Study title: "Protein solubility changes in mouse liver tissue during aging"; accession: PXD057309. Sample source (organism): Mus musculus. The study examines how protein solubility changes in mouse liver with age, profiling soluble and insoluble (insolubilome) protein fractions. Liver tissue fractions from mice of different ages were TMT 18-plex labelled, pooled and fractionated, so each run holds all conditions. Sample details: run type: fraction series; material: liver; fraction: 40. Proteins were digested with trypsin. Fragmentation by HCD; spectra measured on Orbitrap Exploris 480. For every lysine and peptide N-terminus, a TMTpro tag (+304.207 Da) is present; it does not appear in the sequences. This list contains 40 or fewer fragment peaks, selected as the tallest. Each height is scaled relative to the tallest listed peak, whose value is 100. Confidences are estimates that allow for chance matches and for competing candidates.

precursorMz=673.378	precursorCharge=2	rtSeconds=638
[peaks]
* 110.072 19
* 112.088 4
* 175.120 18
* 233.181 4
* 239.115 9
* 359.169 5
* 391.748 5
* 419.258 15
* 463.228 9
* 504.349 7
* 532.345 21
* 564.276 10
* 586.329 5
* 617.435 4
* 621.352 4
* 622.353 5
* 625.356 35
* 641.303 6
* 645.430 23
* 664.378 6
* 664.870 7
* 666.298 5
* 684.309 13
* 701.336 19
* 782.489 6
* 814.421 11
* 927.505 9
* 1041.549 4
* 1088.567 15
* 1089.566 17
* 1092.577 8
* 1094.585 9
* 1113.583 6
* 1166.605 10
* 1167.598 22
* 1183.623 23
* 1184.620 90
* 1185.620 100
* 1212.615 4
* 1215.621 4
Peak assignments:
175.120  y1 +R
463.228  y4 +SNS
564.276  y5 +T
701.336  y6 +H
814.421  y7 +I
927.505  y8 +L
419.258  b1 +N
532.345  b2 +L
645.430  b3 +I
782.489  b4 +H
391.748  b4^2+
586.329  b8^2+
359.169  y3-NH3
684.309  y6-NH3
504.349  a2
617.435  a3
664.378  precursor-H2O^2+
664.870  precursor-NH3^2+
110.072  imm H
112.088  imm R-NH3
Call: NLIHTSNSR [90%]
Monoisotopic mass: 1344.7435 Da; Share of listed intensity explained: 36%; Backbone bonds with an ion: 6 of 8; Source protein: Basement membrane-specific heparan sulfate proteoglycan core protein (Hspg2, Q05793); Order taken from the database: S6-S8